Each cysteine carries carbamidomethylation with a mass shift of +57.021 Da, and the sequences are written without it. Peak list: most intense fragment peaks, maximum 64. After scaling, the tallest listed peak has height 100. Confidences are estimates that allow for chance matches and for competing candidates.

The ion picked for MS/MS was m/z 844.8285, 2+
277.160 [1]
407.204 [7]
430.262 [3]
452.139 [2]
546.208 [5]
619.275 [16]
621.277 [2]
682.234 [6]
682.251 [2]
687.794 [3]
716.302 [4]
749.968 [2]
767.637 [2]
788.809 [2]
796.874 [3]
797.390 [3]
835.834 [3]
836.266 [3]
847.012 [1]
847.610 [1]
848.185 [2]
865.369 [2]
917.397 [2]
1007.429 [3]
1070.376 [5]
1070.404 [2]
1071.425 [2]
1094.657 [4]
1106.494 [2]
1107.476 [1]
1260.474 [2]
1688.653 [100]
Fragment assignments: 407.204 (y3); 619.275 (y5); 1007.429 (y8); 1106.494 (y9); 687.794 (y11 2+); 452.139 (b3); 682.234 (b5); 1070.376 (b8); 716.302 (y6-H2O); 835.834 (prec-H2O 2+); 1688.653 (prec)
Best match: AY[+79.9663]HMVCLDPDMEK [99%]
Modifications: phosphorylation on Y2
Error: -1.2 ppm
Share of listed intensity explained: 76%
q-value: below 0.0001
From protein: Chromodomain-helicase-DNA-binding protein 4 (CHD4, Q14839)
Position in protein: 391-403
Taxon: Homo sapiens

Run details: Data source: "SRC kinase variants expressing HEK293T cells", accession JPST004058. The analysed material came from Homo sapiens. Experimental condition: strain: HEK293T; material: cell lysate; extract: TiO2 phosphopeptide enrichment. Proteolysis: trypsin.